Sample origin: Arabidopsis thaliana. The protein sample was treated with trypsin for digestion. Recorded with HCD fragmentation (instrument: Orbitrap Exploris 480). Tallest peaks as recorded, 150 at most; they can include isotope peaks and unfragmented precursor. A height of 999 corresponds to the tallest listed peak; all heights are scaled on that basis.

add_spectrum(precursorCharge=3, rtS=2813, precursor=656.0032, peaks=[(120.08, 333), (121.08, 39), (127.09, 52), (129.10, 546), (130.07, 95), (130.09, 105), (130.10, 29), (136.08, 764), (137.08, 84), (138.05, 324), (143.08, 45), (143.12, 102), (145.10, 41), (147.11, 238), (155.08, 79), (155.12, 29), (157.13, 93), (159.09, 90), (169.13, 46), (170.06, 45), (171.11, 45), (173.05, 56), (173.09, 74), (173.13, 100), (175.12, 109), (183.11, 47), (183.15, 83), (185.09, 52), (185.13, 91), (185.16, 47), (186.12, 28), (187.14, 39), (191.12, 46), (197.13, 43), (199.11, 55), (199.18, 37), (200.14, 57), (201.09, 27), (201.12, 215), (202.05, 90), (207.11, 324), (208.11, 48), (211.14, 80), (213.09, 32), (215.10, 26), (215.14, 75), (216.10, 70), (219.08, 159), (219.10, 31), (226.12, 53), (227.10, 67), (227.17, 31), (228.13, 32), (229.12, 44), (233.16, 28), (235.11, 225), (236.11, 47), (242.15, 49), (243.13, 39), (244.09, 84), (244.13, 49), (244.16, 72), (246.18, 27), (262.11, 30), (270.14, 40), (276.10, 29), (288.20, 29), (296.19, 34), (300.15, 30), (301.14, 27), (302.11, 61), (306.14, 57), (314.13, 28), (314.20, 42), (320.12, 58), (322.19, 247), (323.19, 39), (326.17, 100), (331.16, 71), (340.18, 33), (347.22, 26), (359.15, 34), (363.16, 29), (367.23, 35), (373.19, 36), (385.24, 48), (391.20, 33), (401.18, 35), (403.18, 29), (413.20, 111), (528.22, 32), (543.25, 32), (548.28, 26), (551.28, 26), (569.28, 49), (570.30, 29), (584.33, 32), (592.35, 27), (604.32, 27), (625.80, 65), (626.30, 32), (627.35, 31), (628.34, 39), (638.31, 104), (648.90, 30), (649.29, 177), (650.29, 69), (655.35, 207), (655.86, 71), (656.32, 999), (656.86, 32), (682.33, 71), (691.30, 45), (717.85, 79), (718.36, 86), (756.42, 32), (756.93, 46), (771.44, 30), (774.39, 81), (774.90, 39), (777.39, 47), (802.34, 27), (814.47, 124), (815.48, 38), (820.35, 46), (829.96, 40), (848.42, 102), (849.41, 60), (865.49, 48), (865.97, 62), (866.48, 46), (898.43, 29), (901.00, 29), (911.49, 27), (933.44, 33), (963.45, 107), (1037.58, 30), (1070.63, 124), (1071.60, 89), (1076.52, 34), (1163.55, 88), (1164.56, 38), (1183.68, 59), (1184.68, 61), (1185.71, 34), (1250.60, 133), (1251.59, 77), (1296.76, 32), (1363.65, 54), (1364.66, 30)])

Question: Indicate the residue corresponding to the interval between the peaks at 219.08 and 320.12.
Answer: The difference is 101.04, which corresponds to threonine (T), residue mass 101.05.

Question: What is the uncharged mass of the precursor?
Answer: 1964.988 Da, which is the difference m/z − 1.00728 multiplied by 3.

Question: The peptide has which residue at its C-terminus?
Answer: Arginine, i.e. R.

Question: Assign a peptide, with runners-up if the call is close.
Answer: AM(+15.99)TVLALSSLDAKPDDFR
Posterior probability: 99%

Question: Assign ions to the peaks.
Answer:
120.08	imm. F
121.08	imm. F M+1
155.08	b2-64
175.12	y1
219.08	b2
296.19	internal TVL-18
300.15	internal LDA
302.11	b3-18
314.20	internal TVL
320.12	b3
322.19	y2
323.19	y2 M+1
385.24	internal TVLA
401.18	b4-18
625.80	y11^2+
626.30	y11^2+ M+1
649.29	y5
650.29	y5 M+1
682.33	y12^2+
774.39	y14^2+
774.90	y14^2+ M+1
777.39	y6
848.42	y7
963.45	y8
1076.52	y9
1163.55	y10
1164.56	y10 M+1
1250.60	y11

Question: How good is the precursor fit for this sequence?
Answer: The mass error is 0.0 ppm, as the calculated m/z is 656.0032.

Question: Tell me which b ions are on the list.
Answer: b2 and b3.

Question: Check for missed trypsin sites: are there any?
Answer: No missed sites.